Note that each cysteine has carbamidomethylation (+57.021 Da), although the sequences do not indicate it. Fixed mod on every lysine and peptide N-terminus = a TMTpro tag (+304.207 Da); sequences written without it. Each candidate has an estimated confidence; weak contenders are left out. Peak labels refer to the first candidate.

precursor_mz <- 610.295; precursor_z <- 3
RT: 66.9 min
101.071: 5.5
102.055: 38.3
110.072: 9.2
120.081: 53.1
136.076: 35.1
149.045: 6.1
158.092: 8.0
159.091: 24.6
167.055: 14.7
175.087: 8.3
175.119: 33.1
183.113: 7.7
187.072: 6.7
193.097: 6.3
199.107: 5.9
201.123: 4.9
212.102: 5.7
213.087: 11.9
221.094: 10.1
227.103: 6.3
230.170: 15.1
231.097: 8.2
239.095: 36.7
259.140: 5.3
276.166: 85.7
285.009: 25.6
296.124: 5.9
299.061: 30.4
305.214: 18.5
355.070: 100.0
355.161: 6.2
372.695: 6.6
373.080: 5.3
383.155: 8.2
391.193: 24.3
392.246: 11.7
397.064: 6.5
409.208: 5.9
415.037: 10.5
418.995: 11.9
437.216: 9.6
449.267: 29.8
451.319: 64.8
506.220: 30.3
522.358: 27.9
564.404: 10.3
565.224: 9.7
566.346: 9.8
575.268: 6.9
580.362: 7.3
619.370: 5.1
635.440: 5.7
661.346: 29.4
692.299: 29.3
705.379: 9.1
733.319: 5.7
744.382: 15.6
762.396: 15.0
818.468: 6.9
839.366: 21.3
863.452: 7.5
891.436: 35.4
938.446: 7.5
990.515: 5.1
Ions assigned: 102.055: imm. E, 120.081: imm. F, 158.092: y1-NH3, 159.091: imm. W, 175.119: y1, 213.087: internal PD, 231.097: internal TE, 259.140: y2-NH3, 276.166: y2, 305.214: whole tag, 391.193: y3, 392.246: b1, 449.267: b2, 506.220: y4, 661.346: b4, 692.299: y5, 744.382: b5-H2O, 762.396: b5, 839.366: y6, 891.436: b6
Possible peptides:
#1 SGPDTEVFWN[+0.9840]DTR (99%)
PTMs: deamidation on N10 | Elemental formula: C74[13C]7H118N18[15N]2O28 | Explained intensity: 47% | Bonds covered: 11 of 12

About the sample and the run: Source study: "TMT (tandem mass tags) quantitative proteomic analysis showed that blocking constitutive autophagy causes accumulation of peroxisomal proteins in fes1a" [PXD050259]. The material is from Arabidopsis thaliana. Sample details: material: seedlings; medium: MS solid medium. The digestion used trypsin. Acquisition details: instrument Q Exactive HF, fragmentation HCD.